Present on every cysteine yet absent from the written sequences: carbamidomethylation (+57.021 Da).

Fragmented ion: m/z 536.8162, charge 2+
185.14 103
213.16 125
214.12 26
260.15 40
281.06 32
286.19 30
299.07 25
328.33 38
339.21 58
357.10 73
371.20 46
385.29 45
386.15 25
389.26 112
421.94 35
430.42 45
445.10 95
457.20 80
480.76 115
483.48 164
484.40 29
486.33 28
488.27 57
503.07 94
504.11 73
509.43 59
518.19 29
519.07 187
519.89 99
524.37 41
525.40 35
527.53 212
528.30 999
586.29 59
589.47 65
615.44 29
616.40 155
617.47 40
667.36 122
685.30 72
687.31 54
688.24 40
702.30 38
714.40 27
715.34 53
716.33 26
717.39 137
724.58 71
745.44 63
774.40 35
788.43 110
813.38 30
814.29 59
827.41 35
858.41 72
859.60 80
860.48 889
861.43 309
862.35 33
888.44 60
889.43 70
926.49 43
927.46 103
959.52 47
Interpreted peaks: 528.30 is precursor-H2O^2 | 860.48 is y8 | 861.43 is y8 isotope | 616.40 is y6 | 213.16 is b2 | 480.76 is y9^2 | 185.14 is a2 | 457.20 is b4 | 745.44 is y7 | 959.52 is y9 | 430.42 is y4 | 926.49 is b9 | 617.47 is y6 isotope | 260.15 is y2 | 328.33 is b3 | 813.38 is b8 | 714.40 is b7
Candidate peptides:
- IVDESVAVLK (prob. 99%)
PTMs: none; Calculated mass: 1071.6176 Da; Mass error: +0.3 ppm; Measured neutral mass: 1071.618 Da; Order not shown by the fragments: S5-V6

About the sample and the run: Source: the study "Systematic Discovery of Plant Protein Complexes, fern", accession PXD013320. Sample species: Ceratopteris richardii. Experimental condition: run type: fraction series; material: frond extract; extract: native extract, size exclusion chromatography. The proteins had been digested by trypsin. Instrument for these spectra: Orbitrap Fusion. Fragment m/z values are accurate only to about 0.5.